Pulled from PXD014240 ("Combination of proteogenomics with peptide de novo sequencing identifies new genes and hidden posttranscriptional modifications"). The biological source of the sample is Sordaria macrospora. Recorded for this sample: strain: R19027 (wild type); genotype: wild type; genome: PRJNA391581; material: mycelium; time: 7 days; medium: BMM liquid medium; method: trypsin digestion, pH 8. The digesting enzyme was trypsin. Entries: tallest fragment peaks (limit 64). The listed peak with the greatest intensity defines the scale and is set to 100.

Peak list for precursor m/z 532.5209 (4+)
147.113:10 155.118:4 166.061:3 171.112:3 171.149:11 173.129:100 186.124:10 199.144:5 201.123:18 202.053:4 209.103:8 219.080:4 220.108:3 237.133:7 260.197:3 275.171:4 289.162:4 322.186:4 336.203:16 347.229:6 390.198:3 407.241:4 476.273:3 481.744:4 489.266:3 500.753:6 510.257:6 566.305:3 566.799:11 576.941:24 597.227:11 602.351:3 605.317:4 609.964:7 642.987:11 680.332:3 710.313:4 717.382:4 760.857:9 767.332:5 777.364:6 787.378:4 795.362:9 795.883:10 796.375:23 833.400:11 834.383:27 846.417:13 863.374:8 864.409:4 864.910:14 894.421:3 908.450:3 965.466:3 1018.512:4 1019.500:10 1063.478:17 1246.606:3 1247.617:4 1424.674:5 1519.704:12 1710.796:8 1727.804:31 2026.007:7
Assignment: TVVVHAGTDDLGKGGN[Deamidated]EESLK
P(correct): 0.98
Chemical formula: C89H147N25O35; Calculated mass: 2126.0491 Da; Backbone bonds with an ion: 17 of 20; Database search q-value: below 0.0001; Protein match: Superoxide dismutase [Cu-Zn] (SMACR_05035, A0A8S9A5J0)
Ions assigned:
- y1, 147.113
- int(LG), 171.112
- int(VV-CO), 171.149
- a2, 173.129
- int(GK), 186.124
- int(VV), 199.144
- b2, 201.123
- int(HA), 209.103
- int(VH), 237.133
- y2, 260.197
- int(VVH), 336.203
- y3, 347.229
- int(VVHA), 407.241
- y4, 476.273
- y9 2+, 481.744
- y10 2+, 510.257
- y11 2+, 566.799
- y17 3+, 576.941
- y5, 605.317
- y18 3+, 609.964
- y19 3+, 642.987
- y15 2+, 760.857
- y7, 777.364
- y16-H2O 2+, 787.378
- y16 2+, 796.375
- y8, 834.383
- y17 2+, 864.910
- y10, 1019.500
- y12, 1247.617
- y17-H2O, 1710.796
- y20, 2026.007